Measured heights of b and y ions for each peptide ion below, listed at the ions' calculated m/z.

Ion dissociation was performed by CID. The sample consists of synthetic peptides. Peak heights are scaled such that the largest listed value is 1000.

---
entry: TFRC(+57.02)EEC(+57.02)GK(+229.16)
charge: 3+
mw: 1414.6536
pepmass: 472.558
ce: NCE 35
masses: [217.152, 249.123, 297.168, 347.652, 361.689, 376.276, 405.224, 412.174, 426.210, 433.297, 492.189, 506.225, 520.700, 565.255, 584.276, 593.328, 657.810, 694.298, 722.370, 823.340]
heights: [10, 70, 430, 50, 30, 250, 50, 450, 20, 1000, 380, 40, 60, 20, 570, 370, 30, 80, 40, 130]
ion: ["y2++", "b2", "y3++", "b5++", "y4++", "y1", "b3", "b6++", "y5++", "y2", "b7++", "y6++", "b8++", "b4", "y7++", "y3", "y8++", "b5", "y4", "b6"]

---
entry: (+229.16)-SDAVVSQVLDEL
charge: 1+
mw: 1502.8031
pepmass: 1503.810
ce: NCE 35
masses: [432.229, 503.266, 602.335, 701.403, 788.435, 803.415, 916.494, 1001.551, 1015.562, 1072.589, 1128.646, 1187.615, 1243.673, 1372.716]
heights: [255, 373, 765, 921, 333, 39, 726, 20, 1000, 20, 490, 20, 843, 451]
ion: ["b2", "b3", "b4", "b5", "b6", "y7", "b7", "y9", "b8", "y10", "b9", "y11", "b10", "b11"]

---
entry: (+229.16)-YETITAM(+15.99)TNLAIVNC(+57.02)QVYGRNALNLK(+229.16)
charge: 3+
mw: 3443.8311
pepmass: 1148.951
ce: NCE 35
masses: [522.276, 623.324, 736.408, 889.980, 939.515, 1031.575, 1114.689, 1195.662, 1272.643, 1355.223, 1535.289]
heights: [333, 333, 667, 333, 333, 333, 667, 333, 333, 1000, 333]
ion: ["b2", "b3", "b4", "y13++", "y14++", "y16++", "y8", "y19++", "b20++", "y22++", "b25++"]

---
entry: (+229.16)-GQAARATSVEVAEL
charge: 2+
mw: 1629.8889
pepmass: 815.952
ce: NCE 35
masses: [415.250, 486.287, 536.309, 557.324, 600.830, 650.365, 672.859, 685.883, 713.426, 750.404, 784.463, 847.441, 885.510, 972.542, 1071.611, 1074.579, 1145.616, 1200.653, 1299.722, 1370.759]
heights: [20, 30, 40, 10, 560, 420, 20, 550, 20, 1000, 50, 20, 10, 10, 40, 20, 10, 50, 30, 30]
ion: ["b2", "b3", "b9++", "b4", "b10++", "b11++", "y13++", "b12++", "b5", "b13++", "b6", "y8", "b7", "b8", "b9", "y10", "y11", "b10", "b11", "b12"]